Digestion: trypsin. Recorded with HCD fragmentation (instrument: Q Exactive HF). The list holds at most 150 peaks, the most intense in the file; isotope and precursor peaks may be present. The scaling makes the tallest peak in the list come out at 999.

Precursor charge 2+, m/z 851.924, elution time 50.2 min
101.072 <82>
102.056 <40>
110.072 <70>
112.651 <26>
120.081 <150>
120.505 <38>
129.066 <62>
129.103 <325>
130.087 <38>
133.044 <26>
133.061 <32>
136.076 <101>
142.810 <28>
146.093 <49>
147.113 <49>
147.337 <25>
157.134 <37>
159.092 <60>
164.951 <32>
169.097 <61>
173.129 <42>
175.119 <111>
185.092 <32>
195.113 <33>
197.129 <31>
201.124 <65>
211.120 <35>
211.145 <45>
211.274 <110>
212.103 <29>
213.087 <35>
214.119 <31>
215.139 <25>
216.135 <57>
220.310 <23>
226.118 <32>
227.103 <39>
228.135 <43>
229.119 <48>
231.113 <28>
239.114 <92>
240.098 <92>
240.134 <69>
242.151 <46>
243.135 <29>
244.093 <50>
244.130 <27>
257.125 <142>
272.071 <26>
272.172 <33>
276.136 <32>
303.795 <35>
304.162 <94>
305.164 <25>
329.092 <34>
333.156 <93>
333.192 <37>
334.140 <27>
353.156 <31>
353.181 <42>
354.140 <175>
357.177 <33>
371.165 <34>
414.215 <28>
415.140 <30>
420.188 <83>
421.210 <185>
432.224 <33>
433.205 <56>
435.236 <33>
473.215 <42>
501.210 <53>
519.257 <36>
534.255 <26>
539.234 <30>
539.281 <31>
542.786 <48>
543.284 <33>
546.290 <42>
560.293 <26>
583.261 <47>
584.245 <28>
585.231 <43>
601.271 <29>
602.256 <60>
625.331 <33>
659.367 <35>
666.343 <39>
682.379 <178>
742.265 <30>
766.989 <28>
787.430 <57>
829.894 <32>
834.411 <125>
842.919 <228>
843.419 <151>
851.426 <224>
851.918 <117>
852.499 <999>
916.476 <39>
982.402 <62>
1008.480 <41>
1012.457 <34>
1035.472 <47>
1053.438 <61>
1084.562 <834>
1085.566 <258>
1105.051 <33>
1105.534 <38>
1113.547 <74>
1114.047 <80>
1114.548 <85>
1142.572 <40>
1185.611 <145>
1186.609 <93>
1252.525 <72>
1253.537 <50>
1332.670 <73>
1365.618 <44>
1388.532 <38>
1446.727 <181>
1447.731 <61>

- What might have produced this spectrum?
  QQNFTPAEQLIEER
Conf.: 99%
Alternatives: none

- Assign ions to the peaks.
  101.072 is a1, 102.056 is Imm-E, 120.081 is Imm-F, 169.097 is internal PA, 175.119 is y1, 215.139 is internal IE-CO, 239.114 is b2-H2O, 240.098 is b2-NH3, 242.151 is internal QL, 243.135 is internal IE, 257.125 is b2, 304.162 is y2, 305.164 is y2 isotope, 353.156 is b3-H2O, 354.140 is b3-NH3, 371.165 is b3, 433.205 is y3, 501.210 is b4-NH3, 539.281 is internal PAEQL, 542.786 is y9++, 543.284 is y9++ isotope, 546.290 is y4, 601.271 is b5-H2O, 602.256 is b5-NH3, 659.367 is y5, 787.430 is y6, 842.919 is precursor-H2O++, 843.419 is precursor-H2O++ isotope, 916.476 is y7, 1084.562 is y9, 1085.566 is y9 isotope, 1185.611 is y10, 1186.609 is y10 isotope, 1332.670 is y11, 1446.727 is y12, 1447.731 is y12 isotope

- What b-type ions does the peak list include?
  b2 and b3.